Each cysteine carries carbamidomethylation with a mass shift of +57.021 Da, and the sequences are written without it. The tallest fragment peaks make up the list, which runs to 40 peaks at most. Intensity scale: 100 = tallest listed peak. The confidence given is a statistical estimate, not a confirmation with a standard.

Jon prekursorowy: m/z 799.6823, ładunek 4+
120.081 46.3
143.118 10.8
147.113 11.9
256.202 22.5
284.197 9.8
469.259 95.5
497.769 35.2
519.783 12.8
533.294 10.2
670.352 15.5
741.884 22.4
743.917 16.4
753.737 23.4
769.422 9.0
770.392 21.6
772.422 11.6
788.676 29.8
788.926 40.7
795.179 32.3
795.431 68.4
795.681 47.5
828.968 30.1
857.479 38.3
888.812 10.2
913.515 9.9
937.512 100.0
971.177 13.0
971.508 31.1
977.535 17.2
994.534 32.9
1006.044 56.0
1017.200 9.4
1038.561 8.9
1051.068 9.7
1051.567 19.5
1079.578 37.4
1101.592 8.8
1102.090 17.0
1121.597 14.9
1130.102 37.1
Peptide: (+43.01)-KLLSHCLLVTLAAHLPAEFTPAVHASLDK
Est. probability: 90%
Modified residues: carbamylation on the N-terminus | Elemental formula: C145H235N39O40S | Precursor mass error: -8.5 ppm | Share of listed intensity explained: 67% | Bond coverage: 10 of 28 | Protein match: Hemoglobin subunit alpha (HBA1, P69905) | Organism: Homo sapiens
Annotated peaks: 120.081 imm. F; 147.113 y1; 469.259 y9(2+); 519.783 y10(2+); 533.294 y5; 670.352 y6; 741.884 y14(2+); 753.737 b20(3+); 769.422 y7; 795.179 parent-H2O(4+); 795.431 parent-NH3(4+); 795.681 parent-NH3(4+) M+1; 937.512 y9; 971.177 y27(3+); 971.508 y27(3+) M+1; 994.534 y19(2+); 1006.044 b18(2+); 1017.200 b28(3+); 1038.561 y10; 1079.578 b19(2+); 1121.597 b20-NH3(2+); 1130.102 b20(2+)

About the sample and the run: Organism of origin: Homo sapiens. Recorded for this sample: clinical group: histologically normal; time: adult; material: heart; extract: SDS-PAGE gel protein fractionation; method: gel fractionation, LTQ Orbitrap Velos; fraction: 24. The spectra were recorded with HCD fragmentation.